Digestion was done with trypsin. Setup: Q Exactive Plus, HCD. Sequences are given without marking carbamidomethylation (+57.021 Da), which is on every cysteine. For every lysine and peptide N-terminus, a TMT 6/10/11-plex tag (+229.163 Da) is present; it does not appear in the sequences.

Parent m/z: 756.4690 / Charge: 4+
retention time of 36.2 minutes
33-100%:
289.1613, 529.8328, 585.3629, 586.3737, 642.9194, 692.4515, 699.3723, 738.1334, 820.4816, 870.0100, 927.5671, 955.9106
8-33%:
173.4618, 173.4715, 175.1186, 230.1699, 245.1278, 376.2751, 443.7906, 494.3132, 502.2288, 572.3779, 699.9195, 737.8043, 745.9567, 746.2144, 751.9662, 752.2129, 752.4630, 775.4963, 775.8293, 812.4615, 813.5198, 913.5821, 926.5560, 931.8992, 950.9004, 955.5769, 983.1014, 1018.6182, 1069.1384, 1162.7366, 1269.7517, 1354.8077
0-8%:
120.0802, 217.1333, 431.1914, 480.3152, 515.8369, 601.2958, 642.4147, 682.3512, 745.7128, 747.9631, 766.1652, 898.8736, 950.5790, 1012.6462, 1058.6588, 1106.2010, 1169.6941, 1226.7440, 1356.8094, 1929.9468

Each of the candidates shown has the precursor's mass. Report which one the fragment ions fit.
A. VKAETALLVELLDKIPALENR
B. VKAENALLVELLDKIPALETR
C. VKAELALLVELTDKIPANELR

Selected: A, VKAETALLVELLDKIPALENR. Ion matches (b and y): 25 for A, 4 for B and 12 for C.

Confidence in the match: confident, 99%
Peak labels:
175.1186: y1
289.1613: y2
699.3723: y6
812.4615: y7
585.3629: y8 2+
820.4816: y12 2+
870.0100: y13 2+
926.5560: y14 2+
983.1014: y15 2+
1018.6182: y16 2+
1069.1384: y17 2+
898.8736: y20 3+
443.7906: b4 2+
494.3132: b5 2+
1058.6588: b6
529.8328: b6 2+
586.3737: b7 2+
642.9194: b8 2+
692.4515: b9 2+
813.5198: b11 2+
927.5671: b13 2+
1106.2010: b14 2+
737.8043: b14 3+
1162.7366: b15 2+
775.4963: b15 3+
682.3512: y6-NH3
747.9631: b10-H2O 2+
751.9662: prec-H2O 4+
752.2129: prec-NH3 4+
230.1699: intact tag
738.1334: b14 3+ isotope
752.4630: prec-NH3 4+ isotope
775.8293: b15 3+ isotope